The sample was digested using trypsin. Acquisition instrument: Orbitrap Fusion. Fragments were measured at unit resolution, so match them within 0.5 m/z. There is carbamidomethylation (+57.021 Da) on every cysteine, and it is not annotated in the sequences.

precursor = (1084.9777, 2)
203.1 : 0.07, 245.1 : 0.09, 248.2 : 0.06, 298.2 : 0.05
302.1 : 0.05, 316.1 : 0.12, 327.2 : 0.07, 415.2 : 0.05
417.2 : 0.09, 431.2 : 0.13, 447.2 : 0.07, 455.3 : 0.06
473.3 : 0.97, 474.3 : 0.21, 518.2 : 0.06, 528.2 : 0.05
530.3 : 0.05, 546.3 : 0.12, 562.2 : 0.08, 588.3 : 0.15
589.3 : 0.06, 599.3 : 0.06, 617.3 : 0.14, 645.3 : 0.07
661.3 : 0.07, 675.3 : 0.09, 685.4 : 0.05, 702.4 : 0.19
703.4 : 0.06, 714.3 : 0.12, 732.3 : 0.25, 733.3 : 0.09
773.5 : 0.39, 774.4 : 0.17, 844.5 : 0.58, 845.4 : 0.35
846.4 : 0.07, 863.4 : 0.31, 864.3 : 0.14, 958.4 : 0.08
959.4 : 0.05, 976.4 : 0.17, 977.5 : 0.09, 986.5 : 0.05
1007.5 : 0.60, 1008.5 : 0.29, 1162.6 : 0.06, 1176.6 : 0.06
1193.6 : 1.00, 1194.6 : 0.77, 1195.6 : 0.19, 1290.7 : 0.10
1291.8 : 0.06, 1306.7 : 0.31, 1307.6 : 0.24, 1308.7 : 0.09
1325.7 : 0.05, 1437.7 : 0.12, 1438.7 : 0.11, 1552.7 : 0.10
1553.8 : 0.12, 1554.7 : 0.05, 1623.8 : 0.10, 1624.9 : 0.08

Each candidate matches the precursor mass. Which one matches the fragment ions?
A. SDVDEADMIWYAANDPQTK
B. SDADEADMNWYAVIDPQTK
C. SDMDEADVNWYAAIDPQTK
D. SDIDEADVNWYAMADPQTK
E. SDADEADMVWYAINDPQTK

The peptide is SDVDEADMIWYAANDPQTK (A). Count the b and y ions that match: 22 for A, 7 for B, 8 for C, 9 for D and 8 for E.

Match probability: 0.99
What each peak is:
- 248.2: y2 +TK
- 473.3: y4 +PQ
- 588.3: y5 +D
- 702.4: y6 +N
- 773.5: y7 +A
- 844.5: y8 +A
- 1007.5: y9 +Y
- 1193.6: y10 +W
- 1306.7: y11 +I
- 1437.7: y12 +M
- 1552.7: y13 +D
- 1623.8: y14 +A
- 203.1: b2 +SD
- 302.1: b3 +V
- 417.2: b4 +D
- 546.3: b5 +E
- 617.3: b6 +A
- 732.3: b7 +D
- 863.4: b8 +M
- 976.4: b9 +I
- 1162.6: b10 +W
- 1325.7: b11 +Y
- 455.3: y4-H2O
- 685.4: y6-NH3
- 1176.6: y10-NH3
- 528.2: b5-H2O
- 599.3: b6-H2O
- 714.3: b7-H2O
- 958.4: b9-H2O
- 518.2: a5
- 474.3: y4 isotope
- 703.4: y6 isotope
- 733.3: b7 isotope
- 774.4: y7 isotope
- 845.4: y8 isotope
- 864.3: b8 isotope
- 959.4: b9-H2O isotope
- 977.5: b9 isotope
- 1008.5: y9 isotope
- 1194.6: y10 isotope
- 1307.6: y11 isotope
- 1438.7: y12 isotope
- 1624.9: y14 isotope